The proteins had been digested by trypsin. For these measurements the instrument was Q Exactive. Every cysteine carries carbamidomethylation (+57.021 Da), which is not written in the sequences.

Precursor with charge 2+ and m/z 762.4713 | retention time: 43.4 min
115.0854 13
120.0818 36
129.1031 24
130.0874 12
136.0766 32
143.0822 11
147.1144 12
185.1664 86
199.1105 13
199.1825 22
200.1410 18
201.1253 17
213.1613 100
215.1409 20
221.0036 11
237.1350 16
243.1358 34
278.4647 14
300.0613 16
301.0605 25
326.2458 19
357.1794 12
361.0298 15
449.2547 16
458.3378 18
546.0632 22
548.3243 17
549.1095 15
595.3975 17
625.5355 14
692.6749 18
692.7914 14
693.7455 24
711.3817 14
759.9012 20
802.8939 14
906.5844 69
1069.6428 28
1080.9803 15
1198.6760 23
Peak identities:
| m/z | ion |
|---|---|
| 129.1031 | y1-H2O |
| 130.0874 | y1-NH3 |
| 136.0766 | immonium Y |
| 147.1144 | y1 |
| 185.1664 | a2 |
| 199.1105 | internal-PT |
| 213.1613 | b2 |
| 215.1409 | internal-TL |
| 237.1350 | internal-HV |
| 243.1358 | internal-IE |
| 326.2458 | b3 |
| 449.2547 | internal-PTLH |
| 458.3378 | y4 |
| 548.3243 | internal-PTLHV |
| 595.3975 | y5 |
| 906.5844 | y8 |
| 1069.6428 | y9 |
Ranking:
- VIIEYPTLHVVLK: near certain, 99%
Formula: C74H122N16O18 | Share of listed intensity explained: 57% | Bond coverage: 7 of 12 | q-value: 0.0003 | Precursor neutral mass: 1522.928 Da | Residues the ladder does not order: V1-I2, P6-L8, V10-L12